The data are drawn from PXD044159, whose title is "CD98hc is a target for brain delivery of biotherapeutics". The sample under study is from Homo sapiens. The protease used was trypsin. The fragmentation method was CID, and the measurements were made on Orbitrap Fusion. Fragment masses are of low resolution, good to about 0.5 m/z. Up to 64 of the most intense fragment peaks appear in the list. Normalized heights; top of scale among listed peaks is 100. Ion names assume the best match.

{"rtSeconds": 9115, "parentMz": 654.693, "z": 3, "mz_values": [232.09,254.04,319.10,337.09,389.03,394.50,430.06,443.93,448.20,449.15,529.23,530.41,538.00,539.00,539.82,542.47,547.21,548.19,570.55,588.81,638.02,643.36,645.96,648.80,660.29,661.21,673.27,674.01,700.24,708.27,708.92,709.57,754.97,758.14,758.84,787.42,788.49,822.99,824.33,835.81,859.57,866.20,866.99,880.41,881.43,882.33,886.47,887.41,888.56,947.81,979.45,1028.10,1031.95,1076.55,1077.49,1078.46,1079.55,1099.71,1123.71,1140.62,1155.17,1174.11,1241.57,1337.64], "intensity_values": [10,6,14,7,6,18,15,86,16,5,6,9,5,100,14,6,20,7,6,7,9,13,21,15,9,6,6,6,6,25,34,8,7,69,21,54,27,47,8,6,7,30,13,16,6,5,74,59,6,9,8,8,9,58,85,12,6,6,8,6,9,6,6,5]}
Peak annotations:
y2 +GR: 232.09
y3 +S: 319.10
y4 +E: 448.20
y5 +V: 547.21
y6 +L: 660.29
y8 +GY: 880.41
y9 +V: 979.45
y10 +P: 1076.55
y10++: 539.00
y11++ +V: 588.81
b4: 673.27
b5 +N: 787.42
b6 +V: 886.47
b6++: 443.93
b11++: 708.27
b12++ +V: 758.14
b14++ +ES: 866.20
y5-H2O: 529.23
precursor-H2O+++: 648.80
y4 isotope: 449.15
y5 isotope: 548.19
b5 isotope: 788.49
y8 isotope: 881.43
Plausible peptides:
#1 (+229.16)-TVGWNVPVGYLVESGR - 99%
PTMs: a TMT 6/10/11-plex tag on the N-terminus | Formula: C87[13C]4H141N22[15N]O25 | Monoisotopic mass: 1961.0574 Da | Matched intensity: 55% | Backbone bonds with an ion: 10 of 15 | Taxon: Homo sapiens | Measured neutral mass: 1961.057 Da | Order taken from the database: T1-W4, G9-Y10, G15-R16